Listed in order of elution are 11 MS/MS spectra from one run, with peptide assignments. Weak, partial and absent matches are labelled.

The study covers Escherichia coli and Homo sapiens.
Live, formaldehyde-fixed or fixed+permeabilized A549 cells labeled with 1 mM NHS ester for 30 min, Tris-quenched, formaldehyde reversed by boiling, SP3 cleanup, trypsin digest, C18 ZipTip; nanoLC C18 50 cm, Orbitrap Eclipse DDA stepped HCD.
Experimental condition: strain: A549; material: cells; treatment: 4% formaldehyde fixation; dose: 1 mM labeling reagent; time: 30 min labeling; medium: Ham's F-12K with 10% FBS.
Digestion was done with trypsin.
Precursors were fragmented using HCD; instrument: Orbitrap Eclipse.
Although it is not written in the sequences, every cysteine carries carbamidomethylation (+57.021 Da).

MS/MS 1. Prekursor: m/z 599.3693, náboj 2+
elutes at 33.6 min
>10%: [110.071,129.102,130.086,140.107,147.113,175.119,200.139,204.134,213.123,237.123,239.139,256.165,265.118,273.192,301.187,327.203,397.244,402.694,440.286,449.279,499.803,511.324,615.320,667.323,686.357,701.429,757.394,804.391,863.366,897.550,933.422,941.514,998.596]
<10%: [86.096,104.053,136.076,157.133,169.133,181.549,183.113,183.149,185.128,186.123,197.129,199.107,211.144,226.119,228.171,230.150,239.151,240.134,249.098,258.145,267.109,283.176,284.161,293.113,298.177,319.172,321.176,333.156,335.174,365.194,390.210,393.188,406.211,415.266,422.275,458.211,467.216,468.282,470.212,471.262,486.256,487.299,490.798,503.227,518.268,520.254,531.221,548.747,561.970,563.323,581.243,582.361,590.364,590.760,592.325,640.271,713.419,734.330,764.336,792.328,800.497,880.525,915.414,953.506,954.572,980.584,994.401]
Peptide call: AKTPVTLK[+56.0262]QR, probability 90%
Calculated mass: 1196.7241 Da
Intensity explained: 19%
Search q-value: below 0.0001
Taxon: Homo sapiens
Observed mass: 1196.724 Da
Assigned peaks: 175.119 y1; 487.299 y3; 701.429 y5; 800.497 y6; 897.550 y7; 449.279 y7^2; 998.596 y8; 499.803 y8^2; 200.139 b2; 301.187 b3; 880.525 y7-NH3; 980.584 y8-H2O; 490.798 y8-H2O^2; 183.113 b2-NH3; 283.176 b3-H2O; 284.161 b3-NH3; 273.192 a3; 590.364 p-H2O^2; 86.096 L/I immonium

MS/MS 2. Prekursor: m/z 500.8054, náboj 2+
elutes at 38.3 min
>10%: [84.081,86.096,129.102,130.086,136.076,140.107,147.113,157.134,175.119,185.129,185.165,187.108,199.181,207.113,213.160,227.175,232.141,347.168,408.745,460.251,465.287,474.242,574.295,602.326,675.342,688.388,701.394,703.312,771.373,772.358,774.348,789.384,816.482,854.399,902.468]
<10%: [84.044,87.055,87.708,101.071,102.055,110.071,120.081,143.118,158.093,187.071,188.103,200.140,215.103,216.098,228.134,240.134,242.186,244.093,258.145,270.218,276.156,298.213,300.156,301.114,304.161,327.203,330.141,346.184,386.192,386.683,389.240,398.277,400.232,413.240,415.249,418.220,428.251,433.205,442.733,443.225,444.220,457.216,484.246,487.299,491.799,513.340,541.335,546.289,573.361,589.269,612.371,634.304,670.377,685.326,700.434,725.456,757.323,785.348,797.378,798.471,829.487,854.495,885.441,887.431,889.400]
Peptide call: AIKDK[+56.0262]IEK, probability 45%; or ALKDK[+56.0262]IEK, probability 45%
Observed mass: 999.596 Da
Assigned peaks, taking the likeliest candidate: 147.113 y1; 276.156 y2; 389.240 y3; 573.361 y4; 688.388 y5; 816.482 y6; 408.745 y6^2; 465.287 y7^2; 185.129 b2; 428.251 b4; 612.371 b5; 725.456 b6; 854.495 b7; 129.102 y1-H2O; 130.086 y1-NH3; 258.145 y2-H2O; 670.377 y5-H2O; 798.471 y6-H2O; 400.232 y6-NH3^2; 157.134 a2; 491.799 p-H2O^2; 413.240 internal DK[+56.0262]I; 541.335 internal IKDK[+56.0262]; 84.044 E-H2O immonium; 84.081 K-NH3 immonium; 86.096 L/I immonium; 102.055 E immonium

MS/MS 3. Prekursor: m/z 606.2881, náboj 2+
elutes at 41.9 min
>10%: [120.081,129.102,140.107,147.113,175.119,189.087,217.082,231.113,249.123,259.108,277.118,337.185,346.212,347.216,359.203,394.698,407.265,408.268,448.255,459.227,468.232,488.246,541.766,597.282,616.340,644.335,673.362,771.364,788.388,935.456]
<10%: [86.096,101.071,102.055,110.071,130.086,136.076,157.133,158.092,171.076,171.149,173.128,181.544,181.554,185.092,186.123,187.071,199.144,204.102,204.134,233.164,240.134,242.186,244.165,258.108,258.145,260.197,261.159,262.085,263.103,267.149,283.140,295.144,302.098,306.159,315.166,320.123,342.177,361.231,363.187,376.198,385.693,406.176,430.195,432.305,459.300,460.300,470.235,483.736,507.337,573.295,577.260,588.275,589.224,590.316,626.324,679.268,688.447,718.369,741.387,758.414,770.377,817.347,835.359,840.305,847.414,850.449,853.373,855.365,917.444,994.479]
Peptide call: EFFN[+0.9840]GKEPSR, probability 99%
Calculated mass: 1210.5619 Da
Intensity explained: 67%
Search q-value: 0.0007
Taxon: Homo sapiens
Observed mass: 1210.562 Da
Assigned peaks: 175.119 y1; 359.203 y3; 488.246 y4; 616.340 y5; 673.362 y6; 337.185 y6^2; 788.388 y7; 394.698 y7^2; 935.456 y8; 468.232 y8^2; 541.766 y9^2; 277.118 b2; 853.373 b7; 158.092 y1-NH3; 342.177 y3-NH3; 470.235 y4-H2O; 770.377 y7-H2O; 771.364 y7-NH3; 385.693 y7-H2O^2; 917.444 y8-H2O; 459.227 y8-H2O^2; 259.108 b2-H2O; 406.176 b3-H2O; 835.359 b7-H2O; 102.055 a1; 249.123 a2; 597.282 p-H2O^2; 185.092 internal PS; 186.123 internal GK; 240.134 internal KE-H2O; 258.145 internal KE; 263.103 internal FN[+0.9840]; 267.149 internal FF-CO; 295.144 internal FF; 315.166 internal GKE; 320.123 internal FN[+0.9840]G; 430.195 internal N[+0.9840]GKE; 120.081 F immonium

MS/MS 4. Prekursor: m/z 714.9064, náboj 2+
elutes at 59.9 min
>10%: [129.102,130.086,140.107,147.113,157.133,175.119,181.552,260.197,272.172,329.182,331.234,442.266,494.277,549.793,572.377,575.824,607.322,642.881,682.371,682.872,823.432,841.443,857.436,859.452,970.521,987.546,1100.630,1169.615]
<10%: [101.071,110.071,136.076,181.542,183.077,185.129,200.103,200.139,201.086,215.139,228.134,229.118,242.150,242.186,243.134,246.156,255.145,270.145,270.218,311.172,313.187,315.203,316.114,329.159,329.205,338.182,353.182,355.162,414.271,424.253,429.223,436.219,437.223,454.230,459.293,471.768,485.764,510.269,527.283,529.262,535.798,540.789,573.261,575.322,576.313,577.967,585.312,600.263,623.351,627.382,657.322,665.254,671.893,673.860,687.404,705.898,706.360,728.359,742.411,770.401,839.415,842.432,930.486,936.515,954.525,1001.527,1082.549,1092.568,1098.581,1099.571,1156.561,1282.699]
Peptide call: SGK[+56.0262]LKGDDLQAIK, probability 85%
Calculated mass: 1427.7984 Da
Intensity explained: 58%
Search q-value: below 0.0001
Observed mass: 1427.798 Da
Assigned peaks: 147.113 y1; 260.197 y2; 331.234 y3; 459.293 y4; 572.377 y5; 687.404 y6; 859.452 y8; 987.546 y9; 494.277 y9^2; 1100.630 y10; 642.881 y11^2; 329.182 b3; 442.266 b4; 627.382 b6; 742.411 b7; 857.436 b8; 429.223 b8^2; 970.521 b9; 485.764 b9^2; 1098.581 b10; 549.793 b10^2; 1169.615 b11; 585.312 b11^2; 1282.699 b12; 129.102 y1-H2O; 130.086 y1-NH3; 242.186 y2-H2O; 841.443 y8-H2O; 842.432 y8-NH3; 311.172 b3-H2O; 424.253 b4-H2O; 540.789 b10-H2O^2; 414.271 a4; 705.898 p-H2O^2; 157.133 internal AI-CO; 185.129 internal AI; 200.103 internal QA; 229.118 internal DL; 242.150 internal GK[+56.0262]; 313.187 internal LQA; 101.071 Q immonium

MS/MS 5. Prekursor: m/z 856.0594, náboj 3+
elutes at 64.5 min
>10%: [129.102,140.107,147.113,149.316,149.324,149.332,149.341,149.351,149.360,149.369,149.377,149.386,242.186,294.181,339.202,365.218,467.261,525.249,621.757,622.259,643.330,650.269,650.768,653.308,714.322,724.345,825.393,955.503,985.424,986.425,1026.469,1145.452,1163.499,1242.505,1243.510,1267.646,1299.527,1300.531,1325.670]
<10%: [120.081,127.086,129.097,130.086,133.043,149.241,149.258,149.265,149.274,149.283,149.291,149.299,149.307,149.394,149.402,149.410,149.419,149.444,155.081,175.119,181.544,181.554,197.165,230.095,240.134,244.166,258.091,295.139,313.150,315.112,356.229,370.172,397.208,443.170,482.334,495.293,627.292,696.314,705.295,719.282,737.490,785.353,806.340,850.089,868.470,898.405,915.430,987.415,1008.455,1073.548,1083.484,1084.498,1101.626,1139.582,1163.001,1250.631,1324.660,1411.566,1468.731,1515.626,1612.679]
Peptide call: LKPGK[+56.0262]QCSPSQGPCCTAQCAFK, probability 85%
Calculated mass: 2565.1597 Da
Intensity explained: 54%
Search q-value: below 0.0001
Taxon: Homo sapiens
Observed mass: 2565.156 Da
Assigned peaks: 147.113 y1; 294.181 y2; 365.218 y3; 525.249 y4; 653.308 y5; 724.345 y6; 825.393 y7; 985.424 y8; 1145.452 y9; 1242.505 y10; 621.757 y10^2; 1299.527 y11; 650.269 y11^2; 806.340 y14^2; 1163.001 y20^2; 242.186 b2; 868.470 b7; 955.503 b8; 1139.582 b10; 1267.646 b11; 1324.660 b12; 129.102 y1-H2O; 130.086 y1-NH3; 705.295 y12-H2O^2; 295.139 internal PSQ-H2O; 313.150 internal PSQ; 315.112 internal GPC; 339.202 internal PGK[+56.0262]; 370.172 internal PSQG; 443.170 internal QGPC; 467.261 internal PGK[+56.0262]Q; 627.292 internal PGK[+56.0262]QC; 714.322 internal PGK[+56.0262]QCS; 120.081 F immonium; 133.043 C(cam) immonium; 622.259 y10^2 iso1; 650.768 y11^2 iso1; 986.425 y8 iso1; 1243.510 y10 iso1; 1300.531 y11 iso1; 1325.670 b12 iso1

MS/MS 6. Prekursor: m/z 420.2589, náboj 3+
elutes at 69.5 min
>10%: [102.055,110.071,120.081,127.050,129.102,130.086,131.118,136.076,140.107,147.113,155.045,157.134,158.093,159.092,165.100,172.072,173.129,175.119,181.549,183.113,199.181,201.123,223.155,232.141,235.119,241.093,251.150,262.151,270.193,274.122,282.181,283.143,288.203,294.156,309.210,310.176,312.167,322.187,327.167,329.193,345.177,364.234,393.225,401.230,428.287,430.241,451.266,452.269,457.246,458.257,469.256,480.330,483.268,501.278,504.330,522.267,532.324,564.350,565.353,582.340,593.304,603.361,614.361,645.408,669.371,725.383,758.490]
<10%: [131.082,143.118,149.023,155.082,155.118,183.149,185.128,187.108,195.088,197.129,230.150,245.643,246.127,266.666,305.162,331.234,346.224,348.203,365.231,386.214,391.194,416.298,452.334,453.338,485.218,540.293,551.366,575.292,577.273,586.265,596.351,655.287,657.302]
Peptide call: K[+56.0262]PHIIIATPGR, probability 85%
Calculated mass: 1257.7557 Da
Intensity explained: 28%
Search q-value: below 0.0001
Taxon: Homo sapiens
Observed mass: 1257.755 Da
Assigned peaks: 175.119 y1; 232.141 y2; 329.193 y3; 165.100 y3^2; 430.241 y4; 501.278 y5; 614.361 y6; 282.181 b2; 532.324 b4; 266.666 b4^2; 645.408 b5; 758.490 b6; 158.093 y1-NH3; 312.167 y3-NH3; 483.268 y5-H2O; 596.351 y6-H2O; 401.230 b3-H2O; 157.134 a1; 504.330 a4; 327.167 internal ATPG; 348.203 internal PHI; 364.234 internal HII; 110.071 H immonium

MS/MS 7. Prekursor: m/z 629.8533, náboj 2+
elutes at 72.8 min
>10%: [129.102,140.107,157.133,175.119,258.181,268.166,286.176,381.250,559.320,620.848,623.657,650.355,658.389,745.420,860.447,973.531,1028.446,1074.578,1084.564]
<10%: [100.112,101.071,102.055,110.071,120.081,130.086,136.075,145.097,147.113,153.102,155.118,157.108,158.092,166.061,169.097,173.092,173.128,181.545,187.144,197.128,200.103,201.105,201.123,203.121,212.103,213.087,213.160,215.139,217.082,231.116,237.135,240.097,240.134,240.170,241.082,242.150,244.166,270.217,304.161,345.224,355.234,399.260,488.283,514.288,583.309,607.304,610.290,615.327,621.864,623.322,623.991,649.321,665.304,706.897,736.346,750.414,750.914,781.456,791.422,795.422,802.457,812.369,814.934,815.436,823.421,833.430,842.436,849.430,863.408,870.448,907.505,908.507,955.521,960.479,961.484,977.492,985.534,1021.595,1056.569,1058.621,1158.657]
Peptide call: K[+56.0262]TLDSVAK[+56.0262]ER, probability 90%
Calculated mass: 1257.6929 Da
Intensity explained: 55%
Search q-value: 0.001
Taxon: Homo sapiens
Observed mass: 1257.692 Da
Assigned peaks: 175.119 y1; 304.161 y2; 488.283 y3; 559.320 y4; 658.389 y5; 745.420 y6; 860.447 y7; 973.531 y8; 1074.578 y9; 286.176 b2; 399.260 b3; 514.288 b4; 157.108 y1-H2O; 158.092 y1-NH3; 842.436 y7-H2O; 955.521 y8-H2O; 1056.569 y9-H2O; 268.166 b2-H2O; 381.250 b3-H2O; 583.309 b5-H2O; 157.133 a1; 258.181 a2; 620.848 p-H2O^2; 187.144 internal TL-CO; 197.128 internal TL-H2O; 215.139 internal TL; 355.234 internal VAK[+56.0262]; 102.055 E immonium

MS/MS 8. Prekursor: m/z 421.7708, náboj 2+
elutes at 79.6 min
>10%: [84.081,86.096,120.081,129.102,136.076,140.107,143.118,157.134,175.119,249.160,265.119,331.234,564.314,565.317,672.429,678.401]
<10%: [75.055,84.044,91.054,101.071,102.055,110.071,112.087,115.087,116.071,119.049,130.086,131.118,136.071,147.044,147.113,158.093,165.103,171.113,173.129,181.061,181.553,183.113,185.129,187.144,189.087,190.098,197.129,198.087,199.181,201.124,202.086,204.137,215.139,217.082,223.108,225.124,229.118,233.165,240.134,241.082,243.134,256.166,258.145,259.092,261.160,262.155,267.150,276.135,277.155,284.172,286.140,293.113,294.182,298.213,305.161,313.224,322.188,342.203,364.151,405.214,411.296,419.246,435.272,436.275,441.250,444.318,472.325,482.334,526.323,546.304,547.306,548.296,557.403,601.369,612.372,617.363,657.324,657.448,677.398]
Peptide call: GIDLLK[+56.0262]K, probability 70%
Observed mass: 841.527 Da
Assigned peaks: 147.113 y1; 331.234 y2; 444.318 y3; 557.403 y4; 672.429 y5; 171.113 b2; 286.140 b3; 129.102 y1-H2O; 130.086 y1-NH3; 313.224 y2-H2O; 143.118 a2; 258.145 a3; 342.203 internal IDL; 411.296 internal LLK[+56.0262]; 526.323 internal DLLK[+56.0262]; 84.081 K-NH3 immonium; 86.096 L/I immonium

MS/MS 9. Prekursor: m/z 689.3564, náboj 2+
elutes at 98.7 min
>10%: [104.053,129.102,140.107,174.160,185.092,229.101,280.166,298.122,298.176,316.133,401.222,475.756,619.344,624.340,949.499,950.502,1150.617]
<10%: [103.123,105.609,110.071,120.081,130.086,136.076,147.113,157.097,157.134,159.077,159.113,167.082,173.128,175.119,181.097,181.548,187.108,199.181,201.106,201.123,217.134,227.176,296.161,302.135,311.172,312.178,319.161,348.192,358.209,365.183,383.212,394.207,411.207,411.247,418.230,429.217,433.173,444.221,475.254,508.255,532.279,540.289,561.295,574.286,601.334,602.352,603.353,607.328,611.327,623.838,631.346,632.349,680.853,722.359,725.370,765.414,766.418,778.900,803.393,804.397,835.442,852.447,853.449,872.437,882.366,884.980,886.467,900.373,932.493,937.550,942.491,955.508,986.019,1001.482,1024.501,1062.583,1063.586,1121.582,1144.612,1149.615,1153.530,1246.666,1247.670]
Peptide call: MPSLPSYK[+56.0262]VGDK, probability 90%
Calculated mass: 1376.7010 Da
Intensity explained: 37%
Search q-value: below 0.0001
Taxon: Homo sapiens
Observed mass: 1376.698 Da
Assigned peaks: 147.113 y1; 319.161 y3; 418.230 y4; 602.352 y5; 765.414 y6; 383.212 y6^2; 852.447 y7; 949.499 y8; 475.254 y8^2; 1062.583 y9; 1149.615 y10; 1246.666 y11; 623.838 y11^2; 229.101 b2; 316.133 b3; 429.217 b4; 129.102 y1-H2O; 130.086 y1-NH3; 302.135 y3-NH3; 298.122 b3-H2O; 411.207 b4-H2O; 508.255 b5-H2O; 201.106 a2; 401.222 a4; 280.166 internal PSL-H2O; 298.176 internal PSL; 532.279 internal PSYK[+56.0262]; 631.346 internal PSYK[+56.0262]V; 104.053 M immonium; 136.076 Y immonium

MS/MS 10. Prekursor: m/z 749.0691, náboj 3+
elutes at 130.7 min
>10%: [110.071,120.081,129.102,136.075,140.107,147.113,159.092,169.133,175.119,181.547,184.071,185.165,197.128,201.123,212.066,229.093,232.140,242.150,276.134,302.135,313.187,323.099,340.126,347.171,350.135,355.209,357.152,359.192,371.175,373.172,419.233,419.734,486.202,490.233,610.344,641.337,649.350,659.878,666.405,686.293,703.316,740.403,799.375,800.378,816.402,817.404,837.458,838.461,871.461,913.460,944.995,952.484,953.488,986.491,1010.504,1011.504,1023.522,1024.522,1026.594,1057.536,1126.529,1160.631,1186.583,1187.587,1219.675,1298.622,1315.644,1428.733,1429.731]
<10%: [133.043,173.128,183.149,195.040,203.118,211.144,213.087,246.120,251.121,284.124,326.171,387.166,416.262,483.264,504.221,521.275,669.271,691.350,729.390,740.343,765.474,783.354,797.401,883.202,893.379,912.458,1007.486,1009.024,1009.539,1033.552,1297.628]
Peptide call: AGLQDASGNLVPLEDVHIK[+56.0262]GR, probability 40%
Observed mass: 2244.185 Da
Assigned peaks: 175.119 y1; 232.140 y2; 416.262 y3; 666.405 y5; 765.474 y6; 1009.539 y8; 1219.675 y10; 610.344 y10^2; 659.878 y11^2; 242.150 b3; 110.071 H immonium

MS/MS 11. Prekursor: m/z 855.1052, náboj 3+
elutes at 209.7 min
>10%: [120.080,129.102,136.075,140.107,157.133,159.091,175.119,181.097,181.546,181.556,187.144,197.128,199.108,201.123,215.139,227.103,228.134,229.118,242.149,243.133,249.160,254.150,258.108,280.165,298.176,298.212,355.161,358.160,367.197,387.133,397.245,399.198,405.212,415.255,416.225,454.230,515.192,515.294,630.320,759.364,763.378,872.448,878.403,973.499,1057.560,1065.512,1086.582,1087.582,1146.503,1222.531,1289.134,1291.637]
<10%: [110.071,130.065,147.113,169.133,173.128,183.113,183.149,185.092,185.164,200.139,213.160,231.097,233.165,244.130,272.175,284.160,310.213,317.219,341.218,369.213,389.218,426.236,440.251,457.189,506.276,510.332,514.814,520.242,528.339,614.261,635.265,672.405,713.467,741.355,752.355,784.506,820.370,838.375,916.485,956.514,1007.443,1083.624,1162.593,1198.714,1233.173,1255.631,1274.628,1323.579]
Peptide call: LTTVLN[+0.9840]SGFLDEWLTLEDVPSGR, probability 85%
Calculated mass: 2562.2853 Da
Intensity explained: 54%
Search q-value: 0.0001
Taxon: Homo sapiens
Observed mass: 2562.294 Da
Assigned peaks: 175.119 y1; 416.225 y4; 515.294 y5; 630.320 y6; 759.364 y7; 872.448 y8; 973.499 y9; 1086.582 y10; 215.139 b2; 415.255 b4; 528.339 b5; 1162.593 b11; 1291.637 b12; 399.198 y4-NH3; 741.355 y7-H2O; 1255.631 y11-NH3; 197.128 b2-H2O; 298.176 b3-H2O; 397.245 b4-H2O; 510.332 b5-H2O; 916.485 b9-H2O; 187.144 a2; 173.128 internal TV-CO; 183.113 internal TV-H2O; 185.092 internal PS; 185.164 internal VL-CO; 201.123 internal TV; 213.160 internal VL; 229.118 internal LN[+0.9840]; 243.133 internal LE; 284.160 internal VPS; 358.160 internal LDE; 405.212 internal SGFL; 120.080 F immonium; 159.091 W immonium; 1087.582 y10 iso1